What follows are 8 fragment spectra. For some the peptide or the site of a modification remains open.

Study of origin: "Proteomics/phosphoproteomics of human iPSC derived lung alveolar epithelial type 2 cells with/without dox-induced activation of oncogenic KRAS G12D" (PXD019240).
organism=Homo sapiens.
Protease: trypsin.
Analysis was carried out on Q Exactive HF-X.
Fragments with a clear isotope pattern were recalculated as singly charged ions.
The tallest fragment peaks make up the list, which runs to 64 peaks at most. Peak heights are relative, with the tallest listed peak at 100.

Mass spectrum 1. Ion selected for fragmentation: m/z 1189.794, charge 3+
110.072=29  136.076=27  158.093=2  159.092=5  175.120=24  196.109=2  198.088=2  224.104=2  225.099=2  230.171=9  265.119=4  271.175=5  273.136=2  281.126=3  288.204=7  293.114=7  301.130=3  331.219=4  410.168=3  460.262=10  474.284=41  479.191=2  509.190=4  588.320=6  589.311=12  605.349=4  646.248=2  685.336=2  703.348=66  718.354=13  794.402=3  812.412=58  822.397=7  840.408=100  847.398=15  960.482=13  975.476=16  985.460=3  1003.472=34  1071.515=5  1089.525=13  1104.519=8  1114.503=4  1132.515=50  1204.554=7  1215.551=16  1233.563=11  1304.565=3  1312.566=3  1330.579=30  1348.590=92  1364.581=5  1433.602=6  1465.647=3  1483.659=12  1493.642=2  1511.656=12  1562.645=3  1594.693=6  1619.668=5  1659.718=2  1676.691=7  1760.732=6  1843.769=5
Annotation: 175.120 y1 +R; 288.204 y2 +I; 474.284 y3 +W; 589.311 y4 +D; 718.354 y5 +E; 847.398 y6 +E; 960.482 y7 +L; 1089.525 y8 +E; 1204.554 y9 +D; 1364.581 y10 +C(cam); 331.219 b1 +(tmt)-T; 460.262 b2 +E; 588.320 b3 +Q; 703.348 b4 +D; 840.408 b5 +H; 1003.472 b6 +Y; 1132.515 b7 +E; 1233.563 b8 +T; 1348.590 b9 +D; 1511.656 b10 +Y; 158.093 y1-NH3; 271.175 y2-NH3; 1071.515 y8-H2O; 1433.602 y11-H3PO4; 1562.645 y12-H3PO4; 1619.668 y13-H3PO4; 1676.691 y14-H3PO4; 685.336 b4-H2O; 822.397 b5-H2O; 985.460 b6-H2O; 1114.503 b7-H2O; 1215.551 b8-H2O; 1330.579 b9-H2O; 1493.642 b10-H2O; 1594.693 b11-H3PO4; 812.412 a5; 975.476 a6; 1104.519 a7; 1483.659 a10; 265.119 int(YE-CO); 273.136 int(HY-CO); 293.114 int(YE); 301.130 int(HY); 509.190 int(YETD); 110.072 imm. H; 136.076 imm. Y; 159.092 imm. W; 230.171 intact tag
Putative peptide: (tmt)-TEQDHYETDYT(ph)TGGES(ph)C(cam)DELEEDWIR
Match confidence: 55%
Close rivals: (tmt)-TEQDHYETDYTT(ph)GGES(ph)C(cam)DELEEDWIR (prob. 40%)
Same sequence; the site is what is uncertain.
Protein: Occludin (OCLN, Q16625)
Organism: Homo sapiens

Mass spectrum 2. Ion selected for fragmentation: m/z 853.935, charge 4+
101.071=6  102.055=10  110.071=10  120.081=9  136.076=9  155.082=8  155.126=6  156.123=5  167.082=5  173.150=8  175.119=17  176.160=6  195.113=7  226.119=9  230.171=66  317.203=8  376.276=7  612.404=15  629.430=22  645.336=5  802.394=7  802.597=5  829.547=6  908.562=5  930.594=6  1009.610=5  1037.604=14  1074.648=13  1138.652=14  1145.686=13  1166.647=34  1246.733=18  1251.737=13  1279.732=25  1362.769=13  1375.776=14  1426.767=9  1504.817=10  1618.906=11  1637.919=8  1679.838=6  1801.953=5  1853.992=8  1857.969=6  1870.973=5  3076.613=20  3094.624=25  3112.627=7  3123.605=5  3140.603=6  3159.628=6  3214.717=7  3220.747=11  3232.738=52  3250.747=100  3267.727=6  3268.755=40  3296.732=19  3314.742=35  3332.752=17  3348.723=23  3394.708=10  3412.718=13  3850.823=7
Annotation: 175.119 y1 +R; 629.430 y3 +PK(tmt); 829.547 y5 +SI; 930.594 y6 +T; 1074.648 y8 +GS; 1145.686 y9 +A; 1246.733 y10 +T; 1375.776 y11 +E; 1504.817 y12 +E; 317.203 b1 +(tmt)-S; 908.562 b4 +FSK(tmt); 1037.604 b5 +E; 1166.647 b6 +E; 1279.732 b7 +L; 1426.767 b8 +M(ox); 612.404 y3-NH3; 1801.953 y15-H3PO4; 1362.769 b8-CH4SO; 1009.610 a5; 1138.652 a6; 1251.737 a7; 3412.718 parent; 102.055 imm. E; 120.081 imm. F; 230.171 intact tag
Putative peptide: (tmt)-SFSK(tmt)EELM(ox)SS(ph)DLEETAGSTSIPK(tmt)R
Match confidence: 75%
Close rivals: (tmt)-SFSK(tmt)EELM(ox)S(ph)SDLEETAGSTSIPK(tmt)R (prob. 25%)
Same sequence; the site is what is uncertain.
Protein: Nucleolar protein 56 (NOP56, O00567)
Organism: Homo sapiens

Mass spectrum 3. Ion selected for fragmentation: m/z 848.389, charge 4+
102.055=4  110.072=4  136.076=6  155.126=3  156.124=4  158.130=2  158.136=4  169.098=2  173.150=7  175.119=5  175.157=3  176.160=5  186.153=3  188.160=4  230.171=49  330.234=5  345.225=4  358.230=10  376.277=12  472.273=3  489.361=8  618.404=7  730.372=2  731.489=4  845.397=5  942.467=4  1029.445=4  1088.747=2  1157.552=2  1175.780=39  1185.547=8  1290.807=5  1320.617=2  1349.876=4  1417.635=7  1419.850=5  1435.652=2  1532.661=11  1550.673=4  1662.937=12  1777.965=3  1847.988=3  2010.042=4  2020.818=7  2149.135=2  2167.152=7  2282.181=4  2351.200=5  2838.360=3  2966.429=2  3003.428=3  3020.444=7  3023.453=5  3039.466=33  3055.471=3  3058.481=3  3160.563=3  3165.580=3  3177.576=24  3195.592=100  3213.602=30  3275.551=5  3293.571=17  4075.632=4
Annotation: 376.277 y1 +K(tmt); 489.361 y2 +L; 618.404 y3 +E; 731.489 y4 +I; 1088.747 y5 +K(tmt); 1175.780 y6 +S; 1290.807 y7 +D; 1419.850 y8 +E; 1662.937 y10 +NE; 1777.965 y11 +D; 358.230 b1 +(tmt)-Q; 472.273 b2 +N; 730.372 b5 +GSN; 845.397 b6 +D; 2010.042 y13-H3PO4; 1029.445 b8-H3PO4; 1185.547 b9-H3PO4; 330.234 a1; 102.055 imm. E; 136.076 imm. Y; 230.171 intact tag
Putative peptide: (tmt)-QNGSNDS(ph)DRYS(ph)DNEEDSK(tmt)IELK(tmt)
Match confidence: 80%
Close rivals: (tmt)-QNGSNDS(ph)DRY(ph)SDNEEDSK(tmt)IELK(tmt) (prob. 15%)
Same sequence; the site is what is uncertain.
Protein: Lamina-associated polypeptide 2, isoforms beta/gamma (TMPO, P42167)
Organism: Homo sapiens

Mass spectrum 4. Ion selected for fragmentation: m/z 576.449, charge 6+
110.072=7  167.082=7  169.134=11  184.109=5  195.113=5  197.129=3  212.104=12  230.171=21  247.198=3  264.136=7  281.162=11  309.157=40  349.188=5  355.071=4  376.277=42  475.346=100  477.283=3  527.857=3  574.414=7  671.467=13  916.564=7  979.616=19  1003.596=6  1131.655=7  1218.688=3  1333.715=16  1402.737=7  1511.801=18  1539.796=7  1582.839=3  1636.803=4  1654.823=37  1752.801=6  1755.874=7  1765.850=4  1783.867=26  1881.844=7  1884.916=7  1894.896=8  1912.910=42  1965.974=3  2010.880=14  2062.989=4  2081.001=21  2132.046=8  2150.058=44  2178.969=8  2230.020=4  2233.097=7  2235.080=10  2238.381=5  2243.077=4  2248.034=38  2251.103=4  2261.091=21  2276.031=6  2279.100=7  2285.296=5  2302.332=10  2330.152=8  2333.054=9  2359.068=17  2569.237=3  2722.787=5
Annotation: 376.277 y1 +K(tmt); 475.346 y2 +V; 574.414 y3 +V; 671.467 y4 +P; 979.616 y7 +PPN; 916.564 b4; 1003.596 b5 +S; 1131.655 b6 +Q; 1218.688 b7 +S; 1333.715 b8 +D; 1752.801 b11 +S(ph)HD; 1881.844 b12 +E; 2010.880 b13 +E; 1402.737 b9-H3PO4; 1539.796 b10-H3PO4; 1654.823 b11-H3PO4; 1783.867 b12-H3PO4; 1912.910 b13-H3PO4; 2178.969 b15-H3PO4; 2276.031 b16-H3PO4; 169.134 int(PV-CO); 184.109 int(PN-CO); 195.113 int(PP); 197.129 int(PV); 212.104 int(PN); 309.157 int(PPN); 110.072 imm. H; 230.171 intact tag
Putative peptide: (tmt)-QK(tmt)SNSQSDS(ph)HDEEVS(ph)PTPPNPVVK(tmt)
Match confidence: 80%
Close rivals: (tmt)-QK(tmt)SNSQSDS(ph)HDEEVSPT(ph)PPNPVVK(tmt) (prob. 15%)
Same sequence; the site is what is uncertain.
Protein: cAMP-dependent protein kinase type I-beta regulatory subunit (PRKAR1B, P31321)
Organism: Homo sapiens

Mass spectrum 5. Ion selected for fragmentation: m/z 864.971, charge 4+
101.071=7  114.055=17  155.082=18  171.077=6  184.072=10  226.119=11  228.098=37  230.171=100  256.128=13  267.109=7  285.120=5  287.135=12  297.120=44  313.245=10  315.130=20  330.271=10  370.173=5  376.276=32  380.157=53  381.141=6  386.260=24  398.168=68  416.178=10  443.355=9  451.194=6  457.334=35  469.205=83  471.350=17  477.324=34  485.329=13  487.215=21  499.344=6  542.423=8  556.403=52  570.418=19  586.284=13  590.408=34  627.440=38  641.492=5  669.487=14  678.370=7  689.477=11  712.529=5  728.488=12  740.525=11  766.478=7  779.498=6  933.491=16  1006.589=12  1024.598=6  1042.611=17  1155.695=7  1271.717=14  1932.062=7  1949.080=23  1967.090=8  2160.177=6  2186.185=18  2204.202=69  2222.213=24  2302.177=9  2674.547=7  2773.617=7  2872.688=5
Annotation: 376.276 y1 +K(tmt); 477.324 y2 +T; 590.408 y3 +L; 689.477 y4 +V; 1271.717 y9; 1967.090 y17; 2302.177 y20 +PGT(ph); 114.055 b1 +(ac)-A; 228.098 b2 +N; 315.130 b3 +S; 416.178 b4 +T; 487.215 b5 +A; 586.284 b6 +V; 1042.611 b8 +VK(tmt); 1155.695 b9 +I; 1949.080 y17-H2O; 2204.202 y20-H3PO4; 2674.547 y22-H3PO4; 2773.617 y23-H3PO4; 2872.688 y24-H3PO4; 297.120 b3-H2O; 398.168 b4-H2O; 469.205 b5-H2O; 1024.598 b8-H2O; 287.135 a3; 155.082 int(PG); 226.119 int(PGA); 443.355 int(K(tmt)I-CO); 457.334 int(VK(tmt)); 471.350 int(K(tmt)I); 556.403 int(VVK(tmt)); 570.418 int(VK(tmt)I); 627.440 int(AVVK(tmt)); 669.487 int(VVK(tmt)I); 101.071 imm. Q; 230.171 intact tag
Putative peptide: (ac)-ANSTAVVK(tmt)IPGT(ph)PGAGGRLSPENNQVLTK(tmt)
Match confidence: 55%
Close rivals: (ac)-ANSTAVVK(tmt)IPGTPGAGGRLS(ph)PENNQVLTK(tmt) (prob. 40%)
Same sequence; the site is what is uncertain.
Protein: Transcription initiation factor TFIID subunit 12 (TAF12, Q16514)
Organism: Homo sapiens

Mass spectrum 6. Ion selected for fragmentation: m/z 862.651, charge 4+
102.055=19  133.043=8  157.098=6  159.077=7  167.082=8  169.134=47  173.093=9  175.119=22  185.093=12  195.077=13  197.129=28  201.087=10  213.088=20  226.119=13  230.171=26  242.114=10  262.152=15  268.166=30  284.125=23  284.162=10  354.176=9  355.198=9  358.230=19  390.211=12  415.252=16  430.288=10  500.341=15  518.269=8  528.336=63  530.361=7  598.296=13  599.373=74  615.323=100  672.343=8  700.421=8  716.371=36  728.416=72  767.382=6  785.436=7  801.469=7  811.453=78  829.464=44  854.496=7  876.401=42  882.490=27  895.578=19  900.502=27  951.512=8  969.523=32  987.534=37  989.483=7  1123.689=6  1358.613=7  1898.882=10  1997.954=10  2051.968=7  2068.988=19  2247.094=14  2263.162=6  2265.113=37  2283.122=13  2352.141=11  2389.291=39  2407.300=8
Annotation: 175.119 y1 +R; 262.152 y2 +S; 390.211 y3 +Q; 518.269 y4 +Q; 615.323 y5 +P; 716.371 y6 +T; 876.401 y7 +C(cam); 989.483 y8 +L; 358.230 b1 +(tmt)-Q; 415.252 b2 +G; 528.336 b3 +L; 599.373 b4 +A; 728.416 b5 +E; 829.464 b6 +T; 900.502 b7 +A; 598.296 y5-NH3; 1358.613 y12-H3PO4; 2283.122 y21-H3PO4; 811.453 b6-H2O; 882.490 b7-H2O; 969.523 b8-H3PO4; 2247.094 b20-H3PO4; 500.341 a3; 700.421 a5; 801.469 a6; 169.134 int(PV-CO); 173.093 int(TA); 197.129 int(PV); 201.087 int(AE); 226.119 int(PQ); 268.166 int(PVA); 354.176 int(PQQ); 102.055 imm. E; 133.043 imm. C(cam); 230.171 intact tag
Putative peptide: (tmt)-QGLAETAS(ph)PVAVSLRSDGS(ph)ENLC(cam)TPQQSR
Match confidence: 25%
Close rivals: (tmt)-QGLAETASPVAVSLRS(ph)DGS(ph)ENLC(cam)TPQQSR (prob. 20%); (tmt)-QGLAETASPVAVS(ph)LRSDGS(ph)ENLC(cam)TPQQSR (prob. 20%); (tmt)-QGLAETAS(ph)PVAVS(ph)LRSDGSENLC(cam)TPQQSR (prob. 10%)
Same sequence; the site is what is uncertain.

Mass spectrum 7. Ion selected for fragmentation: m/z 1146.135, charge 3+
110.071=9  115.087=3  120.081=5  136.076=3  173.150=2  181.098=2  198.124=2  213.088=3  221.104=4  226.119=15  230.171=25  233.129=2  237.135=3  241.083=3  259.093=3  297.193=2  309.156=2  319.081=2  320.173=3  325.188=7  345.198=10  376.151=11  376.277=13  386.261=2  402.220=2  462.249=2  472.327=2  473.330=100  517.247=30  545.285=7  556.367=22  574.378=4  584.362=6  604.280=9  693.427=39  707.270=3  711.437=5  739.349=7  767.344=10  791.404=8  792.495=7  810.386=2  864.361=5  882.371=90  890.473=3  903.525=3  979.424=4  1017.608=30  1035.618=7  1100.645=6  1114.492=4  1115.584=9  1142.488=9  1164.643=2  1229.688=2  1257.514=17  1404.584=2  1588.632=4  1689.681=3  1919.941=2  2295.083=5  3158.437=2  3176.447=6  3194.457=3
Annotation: 376.277 y1 +K(tmt); 473.330 y2 +P; 791.404 y4 +HT(ph); 890.473 y5 +V; 1115.584 y7 +PQ; 345.198 b1 +(tmt)-D; 402.220 b2 +G; 517.247 b3 +D; 604.280 b4 +S; 767.344 b5 +Y; 882.371 b6 +D; 979.424 b7 +P; 1142.488 b8 +Y; 1257.514 b9 +D; 1404.584 b10 +F; 556.367 y3-H3PO4; 693.427 y4-H3PO4; 792.495 y5-H3PO4; 1017.608 y7-H3PO4; 1164.643 y8-H3PO4; 864.361 b6-H2O; 1588.632 b12-H3PO4; 1689.681 b13-H3PO4; 739.349 a5; 1114.492 a8; 198.124 int(PQ-CO); 213.088 int(DP); 226.119 int(PQ); 237.135 int(VH); 241.083 int(EE-H2O); 259.093 int(EE); 319.081 int(HT(ph)); 325.188 int(PQV); 376.151 int(YDP); 462.249 int(PQVH); 110.071 imm. H; 120.081 imm. F; 136.076 imm. Y; 230.171 intact tag
Putative peptide: (tmt)-DGDSYDPYDFS(ph)DTEEEM(ox)PQVHT(ph)PK(tmt)
Match confidence: 65%
Close rivals: (tmt)-DGDSYDPYDFSDT(ph)EEEM(ox)PQVHT(ph)PK(tmt) (prob. 35%)
Same sequence; the site is what is uncertain.
Protein: DNA replication licensing factor MCM3 (MCM3, P25205)
Organism: Homo sapiens

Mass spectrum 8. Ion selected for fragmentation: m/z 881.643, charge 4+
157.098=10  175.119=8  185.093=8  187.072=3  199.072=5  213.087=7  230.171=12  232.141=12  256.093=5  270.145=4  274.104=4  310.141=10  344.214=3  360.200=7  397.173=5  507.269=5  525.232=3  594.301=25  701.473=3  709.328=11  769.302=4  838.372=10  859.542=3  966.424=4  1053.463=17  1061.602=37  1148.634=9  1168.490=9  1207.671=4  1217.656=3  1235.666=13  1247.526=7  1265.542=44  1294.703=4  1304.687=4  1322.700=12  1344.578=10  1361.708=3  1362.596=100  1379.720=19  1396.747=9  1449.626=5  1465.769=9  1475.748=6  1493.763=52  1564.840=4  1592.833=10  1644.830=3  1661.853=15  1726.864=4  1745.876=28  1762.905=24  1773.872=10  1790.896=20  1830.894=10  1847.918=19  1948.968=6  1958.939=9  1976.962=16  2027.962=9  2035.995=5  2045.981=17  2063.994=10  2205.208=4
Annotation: 175.119 y1 +R; 232.141 y2 +G; 360.200 y3 +Q; 507.269 y4 +F; 594.301 y5 +S; 709.328 y6 +D; 838.372 y7 +E; 966.424 y8 +Q; 1053.463 y9 +S; 1168.490 y10 +D; 1265.542 y11 +P; 1362.596 y12 +P; 1449.626 y13 +S; 344.214 b1 +(tmt)-N; 701.473 b2 +K(tmt); 859.542 b4 +GT; 1061.602 b6 +SD; 1148.634 b7 +S; 1235.666 b8 +S; 1322.700 b9 +S; 1379.720 b10 +G; 1493.763 b11 +N; 1592.833 b12 +V; 1247.526 y11-H2O; 1344.578 y12-H2O; 1217.656 b8-H2O; 1304.687 b9-H2O; 1361.708 b10-H2O; 1475.748 b11-H2O; 1661.853 b13-H3PO4; 1790.896 b14-H3PO4; 1847.918 b15-H3PO4; 1976.962 b16-H3PO4; 2063.994 b17-H3PO4; 1207.671 a8; 1294.703 a9; 1465.769 a11; 1564.840 a12; 157.098 int(SP-CO); 185.093 int(SP); 187.072 int(EG); 213.087 int(PD); 256.093 int(GES-H2O); 274.104 int(GES); 310.141 int(PPD); 397.173 int(SPPD); 525.232 int(PPDSQ); 230.171 intact tag
Putative peptide: (tmt)-NK(tmt)GTSDSSSGNVS(ph)EGESPPDSQEDSFQGR
Match confidence: 98%
Close rivals: none
Protein: PHD finger protein 10 (PHF10, Q8WUB8)
Organism: Homo sapiens
Order taken from the database: G3-T4, S5-D6, S13-E16